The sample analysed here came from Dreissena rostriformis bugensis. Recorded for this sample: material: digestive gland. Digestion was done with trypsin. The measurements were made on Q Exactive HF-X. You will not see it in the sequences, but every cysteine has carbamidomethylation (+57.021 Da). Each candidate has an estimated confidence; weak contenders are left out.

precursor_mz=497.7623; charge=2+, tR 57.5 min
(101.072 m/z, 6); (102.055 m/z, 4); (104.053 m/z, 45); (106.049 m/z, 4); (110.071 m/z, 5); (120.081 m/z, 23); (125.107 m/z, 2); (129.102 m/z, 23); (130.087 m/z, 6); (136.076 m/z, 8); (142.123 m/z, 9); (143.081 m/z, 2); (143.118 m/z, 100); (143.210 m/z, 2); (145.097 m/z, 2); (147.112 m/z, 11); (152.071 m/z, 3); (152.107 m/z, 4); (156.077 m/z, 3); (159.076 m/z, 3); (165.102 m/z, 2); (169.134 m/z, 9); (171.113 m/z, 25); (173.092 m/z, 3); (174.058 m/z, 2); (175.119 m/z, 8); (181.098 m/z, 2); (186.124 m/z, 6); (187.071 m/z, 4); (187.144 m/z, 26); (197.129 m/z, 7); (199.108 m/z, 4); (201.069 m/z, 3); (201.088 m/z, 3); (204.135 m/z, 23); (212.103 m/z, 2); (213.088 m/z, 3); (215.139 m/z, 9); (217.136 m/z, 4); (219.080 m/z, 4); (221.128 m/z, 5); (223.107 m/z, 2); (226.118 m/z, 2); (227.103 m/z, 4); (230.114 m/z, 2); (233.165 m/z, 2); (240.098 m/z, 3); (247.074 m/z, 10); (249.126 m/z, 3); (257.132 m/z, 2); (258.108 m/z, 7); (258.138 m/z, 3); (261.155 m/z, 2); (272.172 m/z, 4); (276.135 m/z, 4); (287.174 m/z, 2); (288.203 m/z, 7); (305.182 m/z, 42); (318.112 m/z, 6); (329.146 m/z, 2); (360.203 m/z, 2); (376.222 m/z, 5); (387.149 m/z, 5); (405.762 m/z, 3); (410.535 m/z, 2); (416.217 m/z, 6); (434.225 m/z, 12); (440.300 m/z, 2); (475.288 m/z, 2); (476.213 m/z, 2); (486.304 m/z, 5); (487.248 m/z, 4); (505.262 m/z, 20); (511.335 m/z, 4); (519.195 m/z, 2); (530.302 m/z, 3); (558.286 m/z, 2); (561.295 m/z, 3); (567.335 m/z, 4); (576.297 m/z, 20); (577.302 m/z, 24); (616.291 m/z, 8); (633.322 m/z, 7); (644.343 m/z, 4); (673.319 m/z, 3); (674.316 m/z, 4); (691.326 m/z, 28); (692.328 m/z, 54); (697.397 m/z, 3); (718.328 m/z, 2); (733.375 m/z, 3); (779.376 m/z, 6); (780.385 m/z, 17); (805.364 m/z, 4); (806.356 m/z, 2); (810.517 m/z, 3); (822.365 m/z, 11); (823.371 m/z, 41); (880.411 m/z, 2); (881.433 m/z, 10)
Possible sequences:
#1 LTFQEATGK - high
PTMs: none
Molecular formula: C44H71N11O15
Theoretical neutral mass: 993.5131 Da
Observed mass: 993.510 Da
Cleavage: one end was not made by the enzyme
Residues whose order the peaks leave open: none
Ions assigned:
101.07 → Imm-Q
102.06 → Imm-E
120.08 → Imm-F
129.10 → y1-H2O+
130.09 → y1-NH3+
147.11 → y1+
186.12 → y2-H2O+
187.14 → a2+
197.13 → b2-H2O+
204.14 → y2+
212.10 → ATG-H2O internal
215.14 → b2+
230.11 → ATG internal
287.17 → y3-H2O+
305.18 → y3+
329.15 → QEA internal
376.22 → y4+
476.21 → FQEA internal
487.25 → y5-H2O+
505.26 → y5+
616.29 → y6-NH3+
633.32 → y6+
673.32 → b6-NH3+
780.39 → y7+
881.43 → y8+